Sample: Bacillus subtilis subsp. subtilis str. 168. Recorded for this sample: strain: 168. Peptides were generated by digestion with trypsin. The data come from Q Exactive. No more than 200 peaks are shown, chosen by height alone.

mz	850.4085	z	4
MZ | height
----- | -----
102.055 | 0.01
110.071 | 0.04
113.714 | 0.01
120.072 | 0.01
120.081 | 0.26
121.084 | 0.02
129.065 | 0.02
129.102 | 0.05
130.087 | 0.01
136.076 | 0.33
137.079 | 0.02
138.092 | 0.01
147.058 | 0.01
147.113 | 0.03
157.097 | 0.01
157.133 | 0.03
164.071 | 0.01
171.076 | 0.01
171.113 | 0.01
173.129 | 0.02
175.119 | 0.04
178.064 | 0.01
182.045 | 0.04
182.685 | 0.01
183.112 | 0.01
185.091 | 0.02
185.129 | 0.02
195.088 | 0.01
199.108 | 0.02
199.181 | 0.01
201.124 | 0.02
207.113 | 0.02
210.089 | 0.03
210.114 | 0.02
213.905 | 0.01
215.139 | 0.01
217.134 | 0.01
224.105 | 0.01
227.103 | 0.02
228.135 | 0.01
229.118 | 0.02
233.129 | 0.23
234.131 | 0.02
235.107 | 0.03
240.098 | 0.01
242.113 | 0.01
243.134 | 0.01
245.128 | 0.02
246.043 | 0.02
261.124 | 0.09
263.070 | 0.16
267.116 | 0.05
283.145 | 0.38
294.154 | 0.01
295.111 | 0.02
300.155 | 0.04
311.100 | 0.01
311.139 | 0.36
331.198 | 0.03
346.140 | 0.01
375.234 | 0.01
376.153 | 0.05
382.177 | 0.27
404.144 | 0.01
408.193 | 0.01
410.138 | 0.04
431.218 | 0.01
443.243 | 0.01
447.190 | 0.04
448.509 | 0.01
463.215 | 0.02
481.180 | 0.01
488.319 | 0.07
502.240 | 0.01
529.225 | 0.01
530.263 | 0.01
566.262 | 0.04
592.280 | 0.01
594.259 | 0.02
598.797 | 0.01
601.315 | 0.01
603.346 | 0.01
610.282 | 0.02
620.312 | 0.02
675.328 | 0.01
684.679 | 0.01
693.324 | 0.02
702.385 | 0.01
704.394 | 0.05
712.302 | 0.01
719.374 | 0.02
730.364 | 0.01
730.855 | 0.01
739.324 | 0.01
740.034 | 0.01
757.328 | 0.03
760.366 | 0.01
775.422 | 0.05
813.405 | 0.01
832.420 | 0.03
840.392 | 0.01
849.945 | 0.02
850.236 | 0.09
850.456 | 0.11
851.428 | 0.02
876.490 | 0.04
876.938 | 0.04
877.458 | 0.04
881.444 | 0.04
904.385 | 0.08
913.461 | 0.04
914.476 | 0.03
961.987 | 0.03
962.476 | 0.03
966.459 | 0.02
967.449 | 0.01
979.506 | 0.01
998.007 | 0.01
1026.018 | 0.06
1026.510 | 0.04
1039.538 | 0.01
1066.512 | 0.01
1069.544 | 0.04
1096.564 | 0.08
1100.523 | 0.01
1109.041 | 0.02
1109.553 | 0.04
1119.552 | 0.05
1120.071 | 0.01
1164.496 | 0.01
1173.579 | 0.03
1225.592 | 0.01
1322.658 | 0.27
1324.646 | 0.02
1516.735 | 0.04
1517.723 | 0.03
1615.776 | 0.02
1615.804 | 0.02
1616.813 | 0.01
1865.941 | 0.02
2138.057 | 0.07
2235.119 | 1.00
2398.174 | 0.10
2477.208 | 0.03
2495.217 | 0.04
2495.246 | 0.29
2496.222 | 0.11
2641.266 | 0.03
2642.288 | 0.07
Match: FYALDM[Oxidation]FPYPSGAGLHVGHPEGYTATDILSR, probability 99%
Modified residues: oxidation on M6
Monoisotopic mass: 3397.6078 Da
Error: -0.8 ppm
Share of listed intensity explained: 78%
Bonds covered: 26 of 30
Protein match: Leucine--tRNA ligase (leuS, P36430)
Location: 33-63
Protein's organism: Bacillus subtilis
Assignments: E immonium at 102.055, H immonium at 110.071, F immonium at 120.081, F immonium isotope at 121.084, internal-GA at 129.065, internal-VG-CO at 129.102, Y immonium at 136.076, Y immonium isotope at 137.079, internal-VG at 157.097, internal-AL-CO at 157.133, internal-GL at 171.113, internal-LS-CO at 173.129, y(1) at 175.119, internal-LS-H2O at 183.112, internal-PS at 185.091, internal-AL at 185.129, internal-GH at 195.088, internal-PE-CO at 199.108, internal-LS at 201.124, internal-YA-CO at 207.113, internal-PSG-H2O at 224.105, internal-PE at 227.103, internal-LD at 229.118, internal-PY-CO at 233.129, internal-PY-CO isotope at 234.131, internal-YA at 235.107, internal-PSG at 242.113, y(2)-NH3 at 245.128, internal-PY at 261.124, internal-DM[Oxidation] at 263.070, internal-M[Oxidation]F-CO at 267.116, a(2) at 283.145, internal-HVG at 294.154, internal-M[Oxidation]F at 295.111, internal-ALD at 300.155, b(2) at 311.139, y(3) at 375.234, internal-LDM[Oxidation] at 376.153, b(3) at 382.177, internal-FPY at 408.193, internal-DM[Oxidation]F at 410.138, internal-ALDM[Oxidation] at 447.190, internal-YALD at 463.215, y(4) at 488.319, b(5)-H2O at 592.280, y(5) at 603.346, b(5) at 610.282, b(6)-CH4SO at 693.324, y(6) at 704.394, y(13) 2+ at 730.364, b(6) at 757.328, y(7) at 775.422, y(24) 3+ at 832.420, b(7)-CH4SO at 840.392, y(8) at 876.490, y(16) 2+ at 876.938, y(25) 3+ at 881.444, b(7) at 904.385, y(18) 2+ at 961.987, y(20) 2+ at 1026.018, y(9) at 1039.538, y(21) 2+ at 1069.544, y(10) at 1096.564, y(22)-H2O 2+ at 1109.041, y(22)-NH3 2+ at 1109.553, b(9) at 1164.496, y(11) at 1225.592, y(12) at 1322.658, y(14) at 1516.735, y(15) at 1615.804, y(15) isotope at 1616.813, y(17) at 1865.941, y(21) at 2138.057, y(22) at 2235.119, y(23) at 2398.174, y(24)-H2O at 2477.208, y(24) at 2495.217, y(24) isotope at 2496.222, y(25) at 2642.288